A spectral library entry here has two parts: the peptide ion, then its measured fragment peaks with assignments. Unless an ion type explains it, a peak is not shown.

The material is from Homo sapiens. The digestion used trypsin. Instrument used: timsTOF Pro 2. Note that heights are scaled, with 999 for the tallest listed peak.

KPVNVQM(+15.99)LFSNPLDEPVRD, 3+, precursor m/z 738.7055
486.2640	200	y4
615.3080	296	y5
628.8270	62	b11-H2O^2+
730.3300	370	y6
813.4270	98	b7
843.4170	104	y7
864.9240	74	b15^2+
926.5010	174	b8
940.4650	999	y8
1054.5220	124	y9
1073.5710	261	b9
1141.5389	220	y10
1160.6169	90	b10
1274.6470	349	b11
1288.6071	109	y11
Probability: 0.90
Not ruled out: KP(+15.99)VNVQMLFSNPLDEPVRD, probability 0.05